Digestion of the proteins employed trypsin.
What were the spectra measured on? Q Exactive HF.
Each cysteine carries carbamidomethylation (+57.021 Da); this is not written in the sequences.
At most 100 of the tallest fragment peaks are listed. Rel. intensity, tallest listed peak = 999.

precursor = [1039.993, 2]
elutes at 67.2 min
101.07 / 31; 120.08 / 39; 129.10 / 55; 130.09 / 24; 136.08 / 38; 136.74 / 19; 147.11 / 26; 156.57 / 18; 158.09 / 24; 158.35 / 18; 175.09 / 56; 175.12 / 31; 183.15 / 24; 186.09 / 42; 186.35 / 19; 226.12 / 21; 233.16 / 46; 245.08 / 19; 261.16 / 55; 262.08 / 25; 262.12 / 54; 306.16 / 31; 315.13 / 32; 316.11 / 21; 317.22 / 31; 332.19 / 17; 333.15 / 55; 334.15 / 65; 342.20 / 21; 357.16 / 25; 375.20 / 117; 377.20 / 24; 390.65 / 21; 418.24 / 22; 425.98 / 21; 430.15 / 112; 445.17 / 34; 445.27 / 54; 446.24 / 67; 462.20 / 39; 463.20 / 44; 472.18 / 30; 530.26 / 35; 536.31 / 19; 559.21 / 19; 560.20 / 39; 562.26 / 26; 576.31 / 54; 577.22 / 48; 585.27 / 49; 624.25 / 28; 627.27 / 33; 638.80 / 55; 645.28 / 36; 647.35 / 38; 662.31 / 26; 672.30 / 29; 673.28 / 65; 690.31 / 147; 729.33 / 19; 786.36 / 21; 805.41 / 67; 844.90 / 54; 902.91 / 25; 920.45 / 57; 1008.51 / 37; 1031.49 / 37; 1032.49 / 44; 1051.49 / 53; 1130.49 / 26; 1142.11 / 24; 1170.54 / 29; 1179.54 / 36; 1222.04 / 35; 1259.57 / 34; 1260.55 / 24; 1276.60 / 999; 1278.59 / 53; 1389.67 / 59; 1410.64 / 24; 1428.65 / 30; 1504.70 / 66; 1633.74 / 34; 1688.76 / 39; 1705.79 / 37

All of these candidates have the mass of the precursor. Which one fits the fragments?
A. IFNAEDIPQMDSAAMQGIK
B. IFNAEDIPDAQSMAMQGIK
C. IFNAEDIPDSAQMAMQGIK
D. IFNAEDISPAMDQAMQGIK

A; IFNAEDIPQMDSAAMQGIK. b and y ion matches: 18 for A, 15 for B, 15 for C and 14 for D.

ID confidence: 90%
Marked peaks: 101.07 immonium Q, 120.08 immonium F, 129.10 y1-H2O, 130.09 y1-NH3, 147.11 y1, 158.09 int(NA-CO), 186.09 int(NA), 226.12 int(PQ), 233.16 a2, 245.08 int(ED), 261.16 b2, 262.12 int(FN), 315.13 int(NAE), 316.11 int(AED), 317.22 y3, 333.15 int(FNA), 357.16 int(PQM), 375.20 b3, 418.24 a4, 430.15 int(NAED), 445.27 y4, 446.24 b4, 462.20 int(FNAE), 472.18 int(PQMD), 559.21 int(PQMDS), 576.31 y5, 638.80 y12^2, 647.35 y6, 662.31 a6, 672.30 b6-H2O, 673.28 b6-NH3, 690.31 b6, 786.36 b7-NH3, 805.41 y8, 920.45 y9, 1031.49 precursor-NH3^2, 1051.49 y10, 1179.54 y11, 1259.57 y12-NH3, 1276.60 y12, 1389.67 y13, 1504.70 y14, 1633.74 y15